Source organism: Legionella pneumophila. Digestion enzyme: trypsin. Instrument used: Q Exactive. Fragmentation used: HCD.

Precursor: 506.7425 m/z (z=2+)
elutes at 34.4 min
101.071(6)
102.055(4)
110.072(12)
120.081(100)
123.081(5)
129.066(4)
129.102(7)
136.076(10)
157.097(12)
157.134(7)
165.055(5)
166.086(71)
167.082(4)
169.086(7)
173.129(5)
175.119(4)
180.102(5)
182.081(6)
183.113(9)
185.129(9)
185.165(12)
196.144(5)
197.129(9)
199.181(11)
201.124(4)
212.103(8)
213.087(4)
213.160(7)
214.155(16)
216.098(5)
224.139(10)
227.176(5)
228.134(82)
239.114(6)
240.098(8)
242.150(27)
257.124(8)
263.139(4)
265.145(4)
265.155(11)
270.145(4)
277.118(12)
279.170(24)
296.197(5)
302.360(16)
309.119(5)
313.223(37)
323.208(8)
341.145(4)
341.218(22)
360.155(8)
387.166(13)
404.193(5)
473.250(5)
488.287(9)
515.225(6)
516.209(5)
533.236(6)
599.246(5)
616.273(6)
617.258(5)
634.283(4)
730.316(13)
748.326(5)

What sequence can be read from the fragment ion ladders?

For precursor m/z 506.7425 and charge 2+: neutral mass 1011.470 Da.

b ladder as read from the N-terminus, with a proton (1.007) as the base:
b2 257.124: +256.117 = a mass that would fit Q + Q
b3 404.193: +147.069 = F
b4 533.236: +129.043 = E
b5 634.283: +101.047 = T
b6 748.326: +114.043 = N
From the final b ion to the full peptide (MH+, water subtracted): 246.14 = possibly F + V (order not shown)

The steps fix (256.117 Da)FETN(246.14 Da), where a mass stands for residues that they leave open.

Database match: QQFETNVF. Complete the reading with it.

256.117 Da is QQ, whose residues add up to 256.117.
246.14 Da is VF, whose residues add up to 246.137.
Total: 1011.466 Da calculated, 1011.470 Da from the precursor.

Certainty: 99%
Explained peaks:
mz,ion
166.086,y1
265.155,y2
257.124,b2
404.193,b3
533.236,b4
634.283,b5
748.326,b6
239.114,b2-H2O
240.098,b2-NH3
387.166,b3-NH3
515.225,b4-H2O
516.209,b4-NH3
616.273,b5-H2O
617.258,b5-NH3
730.316,b6-H2O
101.071,a1
102.055,E immonium
120.081,F immonium